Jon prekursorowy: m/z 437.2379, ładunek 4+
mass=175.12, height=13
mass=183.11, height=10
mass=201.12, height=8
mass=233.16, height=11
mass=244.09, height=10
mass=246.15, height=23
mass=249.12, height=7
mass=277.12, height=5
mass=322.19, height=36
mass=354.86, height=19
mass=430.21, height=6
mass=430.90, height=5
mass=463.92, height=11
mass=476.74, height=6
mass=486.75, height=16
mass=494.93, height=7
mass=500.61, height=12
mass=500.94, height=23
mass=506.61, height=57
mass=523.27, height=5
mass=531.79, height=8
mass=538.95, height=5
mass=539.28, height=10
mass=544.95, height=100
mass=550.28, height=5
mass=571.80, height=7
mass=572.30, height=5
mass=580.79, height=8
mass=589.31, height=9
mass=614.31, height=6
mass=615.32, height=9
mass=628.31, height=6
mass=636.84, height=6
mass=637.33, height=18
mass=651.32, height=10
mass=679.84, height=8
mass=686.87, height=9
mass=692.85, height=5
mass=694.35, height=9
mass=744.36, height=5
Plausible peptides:
1. LDQVLDRFREVEAR (0.99)
Mods: none; Error: +0.3 ppm; Intensity explained: 57%; Cleavages seen: 9 of 13; Species: Caulobacter vibrioides
Labelled peaks:
- y1+, 175.12
- a2+, 201.12
- DQ internal, 244.09
- y2+, 246.15
- y8+++, 354.86
- y10+++, 430.90
- y11+++, 463.92
- y12+++, 506.61
- y8-NH3++, 523.27
- y8++, 531.79
- y13+++, 544.95
- y9-NH3++, 580.79
- y9++, 589.31
- b10++, 636.84
- y10-NH3++, 637.33
- y11-NH3++, 686.87

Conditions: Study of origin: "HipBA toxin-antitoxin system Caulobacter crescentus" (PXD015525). Source species: Caulobacter vibrioides NA1000. Experimental condition: strain: NA1000; material: cells; genotype: wild type; time: exponential phase; medium: PYE; extract: SCX fraction, IMAC phosphopeptide enrichment. The enzyme used for digestion was trypsin. The measurements used Q Exactive as the mass spectrometer and HCD for fragmentation.